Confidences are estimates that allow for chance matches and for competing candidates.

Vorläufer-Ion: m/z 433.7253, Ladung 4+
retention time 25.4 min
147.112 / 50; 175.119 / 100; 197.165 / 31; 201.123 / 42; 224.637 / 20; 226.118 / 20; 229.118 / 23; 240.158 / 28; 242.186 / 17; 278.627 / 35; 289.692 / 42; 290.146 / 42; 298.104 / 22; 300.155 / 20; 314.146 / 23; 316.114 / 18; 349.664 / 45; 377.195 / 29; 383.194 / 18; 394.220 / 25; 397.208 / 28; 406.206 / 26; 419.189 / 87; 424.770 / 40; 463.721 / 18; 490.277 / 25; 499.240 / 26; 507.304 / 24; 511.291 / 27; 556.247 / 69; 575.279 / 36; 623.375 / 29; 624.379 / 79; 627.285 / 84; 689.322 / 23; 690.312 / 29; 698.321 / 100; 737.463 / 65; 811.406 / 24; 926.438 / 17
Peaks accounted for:
698.321 y6
175.119 y1
419.189 y3
627.285 y5
556.247 y4
349.664 y6^2
290.146 y2
201.123 int(VE-CO)
278.627 y4^2
377.195 b3-NH3
406.206 y7^2
499.240 y9^2
490.277 b4-NH3
394.220 b3
811.406 y7
507.304 b4
314.146 y5^2
229.118 int(VE)
298.104 int(EAD-H2O)
300.155 int(VEA)
316.114 int(EAD)
463.721 y8^2
926.438 y8
Best candidate: KHQLVEADIAAHEDR
Estimated probability: 99%
Not ruled out: none
Molecular formula: C73H118N24O25
Monoisotopic mass: 1730.8700 Da
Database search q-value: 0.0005
Neutral mass: 1730.872 Da

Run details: Proteolysis: trypsin. The instrument was Orbitrap Fusion Lumos.